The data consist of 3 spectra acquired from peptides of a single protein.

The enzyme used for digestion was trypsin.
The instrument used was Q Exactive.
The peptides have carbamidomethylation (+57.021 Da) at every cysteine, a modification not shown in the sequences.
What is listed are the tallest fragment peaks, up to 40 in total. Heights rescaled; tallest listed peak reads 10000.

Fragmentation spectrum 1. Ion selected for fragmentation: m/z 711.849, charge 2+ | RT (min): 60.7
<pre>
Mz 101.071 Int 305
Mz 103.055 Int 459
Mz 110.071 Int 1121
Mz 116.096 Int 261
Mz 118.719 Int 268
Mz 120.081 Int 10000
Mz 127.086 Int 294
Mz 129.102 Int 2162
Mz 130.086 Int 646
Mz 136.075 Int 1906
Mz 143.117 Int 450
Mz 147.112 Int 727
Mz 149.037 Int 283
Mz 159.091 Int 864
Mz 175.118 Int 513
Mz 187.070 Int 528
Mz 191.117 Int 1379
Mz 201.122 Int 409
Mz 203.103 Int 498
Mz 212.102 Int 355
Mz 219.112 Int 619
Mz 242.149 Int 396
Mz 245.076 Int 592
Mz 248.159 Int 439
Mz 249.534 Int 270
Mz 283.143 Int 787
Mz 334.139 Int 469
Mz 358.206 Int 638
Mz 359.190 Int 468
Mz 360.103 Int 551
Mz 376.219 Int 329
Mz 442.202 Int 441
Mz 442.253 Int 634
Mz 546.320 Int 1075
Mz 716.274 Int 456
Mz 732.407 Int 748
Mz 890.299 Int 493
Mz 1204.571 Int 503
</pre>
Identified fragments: {"y1 +K": 147.112, "y2 +T": 248.159, "y3 +Q": 376.219, "y5 +GI": 546.320, "y6 +W": 732.407, "y10": 1204.571, "b2 +FA": 219.112, "b3 +D": 334.139, "y1-H2O": 129.102, "y1-NH3": 130.086, "y3-H2O": 358.206, "y3-NH3": 359.190, "a2": 191.117, "AD internal": 187.070, "IQ internal": 242.149, "DE internal": 245.076, "DED internal": 360.103, "imm(Q)": 101.071, "imm(F)": 120.081, "imm(W)": 159.091}
Candidates, best first:
  FADEDIWGIQTK - confident

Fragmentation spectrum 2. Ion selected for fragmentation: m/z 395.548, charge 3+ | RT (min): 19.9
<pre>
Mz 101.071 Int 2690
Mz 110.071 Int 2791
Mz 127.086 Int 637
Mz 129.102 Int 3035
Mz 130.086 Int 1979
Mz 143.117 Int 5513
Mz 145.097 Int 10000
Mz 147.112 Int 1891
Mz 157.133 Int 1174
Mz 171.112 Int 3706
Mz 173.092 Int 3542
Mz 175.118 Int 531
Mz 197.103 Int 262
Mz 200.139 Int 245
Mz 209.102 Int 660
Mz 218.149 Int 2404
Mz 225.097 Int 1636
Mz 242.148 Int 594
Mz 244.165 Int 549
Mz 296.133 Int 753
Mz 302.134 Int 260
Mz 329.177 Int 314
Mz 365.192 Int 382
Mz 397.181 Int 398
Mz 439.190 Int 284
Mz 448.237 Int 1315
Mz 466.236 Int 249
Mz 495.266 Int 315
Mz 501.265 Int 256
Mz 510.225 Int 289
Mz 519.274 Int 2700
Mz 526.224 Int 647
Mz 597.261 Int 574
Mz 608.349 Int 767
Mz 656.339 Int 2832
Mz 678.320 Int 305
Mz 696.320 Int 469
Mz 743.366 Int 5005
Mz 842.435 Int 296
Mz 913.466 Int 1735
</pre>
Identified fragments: {"y1 +K": 147.112, "y2 +A": 218.149, "y4 +TE": 448.237, "y5 +A": 519.274, "y6 +H": 656.339, "y7 +S": 743.366, "y8 +V": 842.435, "y9 +A": 913.466, "b2 +TA": 173.092, "y1-H2O": 129.102, "y1-NH3": 130.086, "y2-H2O": 200.139, "y5-H2O": 501.265, "a2": 145.097, "a3": 244.165, "AV-CO internal": 143.117, "AV internal": 171.112, "SH-CO internal": 197.103, "HA internal": 209.102, "SH internal": 225.097, "AVA internal": 242.148, "SHA internal": 296.133, "ATE internal": 302.134, "SHAT internal": 397.181, "HATE internal": 439.190, "imm(H)": 110.071}
Candidates, best first:
  TAVAVSHATEAK - confident

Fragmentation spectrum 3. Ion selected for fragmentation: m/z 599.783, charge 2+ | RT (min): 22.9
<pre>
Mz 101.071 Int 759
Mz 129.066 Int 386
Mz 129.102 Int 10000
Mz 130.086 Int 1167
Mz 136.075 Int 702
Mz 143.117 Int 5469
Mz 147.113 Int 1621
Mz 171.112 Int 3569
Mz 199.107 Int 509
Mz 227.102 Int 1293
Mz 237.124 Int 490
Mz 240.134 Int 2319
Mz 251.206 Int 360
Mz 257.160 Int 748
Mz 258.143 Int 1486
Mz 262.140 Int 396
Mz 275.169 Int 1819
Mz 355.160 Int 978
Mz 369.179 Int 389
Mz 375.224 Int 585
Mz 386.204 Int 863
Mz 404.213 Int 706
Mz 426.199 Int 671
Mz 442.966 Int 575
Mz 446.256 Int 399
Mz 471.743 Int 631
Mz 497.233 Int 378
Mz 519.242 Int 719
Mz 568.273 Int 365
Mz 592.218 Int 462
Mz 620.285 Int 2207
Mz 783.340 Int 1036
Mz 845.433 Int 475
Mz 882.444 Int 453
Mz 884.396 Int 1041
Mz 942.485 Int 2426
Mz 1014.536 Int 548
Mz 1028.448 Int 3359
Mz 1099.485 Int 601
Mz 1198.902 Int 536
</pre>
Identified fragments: {"y1 +K": 147.113, "y2 +Q": 275.169, "y3 +E": 404.213, "y4 +D": 519.242, "y5 +T": 620.285, "y7 +TY": 884.396, "y9 +GS": 1028.448, "y10 +A": 1099.485, "b2 +VA": 171.112, "y1-H2O": 129.102, "y1-NH3": 130.086, "y2-H2O": 257.160, "y2-NH3": 258.143, "y3-H2O": 386.204, "a2": 143.117, "AG internal": 129.066, "imm(Q)": 101.071, "imm(Y)": 136.075}
Candidates, best first:
  VAGSTYTDEQK - confident

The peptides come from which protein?
Flagellar filament outer layer protein (HMPREF9195_02104, A0AA87TE87, Treponema medium).

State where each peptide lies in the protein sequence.
VAGSTYTDEQK (57-67), TAVAVSHATEAK (91-102), FADEDIWGIQTK (294-305).

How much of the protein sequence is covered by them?
That is 35 of 355 residues, so 10%.